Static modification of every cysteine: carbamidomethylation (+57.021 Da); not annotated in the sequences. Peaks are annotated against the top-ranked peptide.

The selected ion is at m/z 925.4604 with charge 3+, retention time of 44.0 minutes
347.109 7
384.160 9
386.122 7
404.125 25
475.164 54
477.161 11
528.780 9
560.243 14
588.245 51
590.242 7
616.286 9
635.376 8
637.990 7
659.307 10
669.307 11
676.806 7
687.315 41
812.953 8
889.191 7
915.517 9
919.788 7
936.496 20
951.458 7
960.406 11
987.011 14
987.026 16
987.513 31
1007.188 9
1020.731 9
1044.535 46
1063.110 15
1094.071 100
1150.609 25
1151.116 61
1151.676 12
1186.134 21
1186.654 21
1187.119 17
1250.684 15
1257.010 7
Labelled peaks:
936.496  y17++
987.026  y18++
1044.535  y19++
1094.071  y20++
1150.609  y21++
1186.134  y22++
404.125  b4
475.164  b5
588.245  b6
687.315  b7
960.406  b10
669.307  b7-H2O
919.788  precursor-NH3+++
1151.116  y21++ 13C
Leading candidate: GGCEAIVDTGTSLMVGPVEEVRELQK (prob. 0.90)
PTMs: only the fixed ones; Elemental formula: C116H196N32O42S2; Calculated mass: 2773.3626 Da; Error: -1.2 ppm; Intensity explained: 63%; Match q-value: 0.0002; Neutral mass: 2773.359 Da; Order not fixed by the main ion series: G1-E4, T11-K26

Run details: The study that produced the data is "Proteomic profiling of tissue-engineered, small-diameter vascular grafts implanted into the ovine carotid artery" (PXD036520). Species sampled: Ovis aries. The digest was prepared with trypsin. Mass spectrometer used: timsTOF Pro.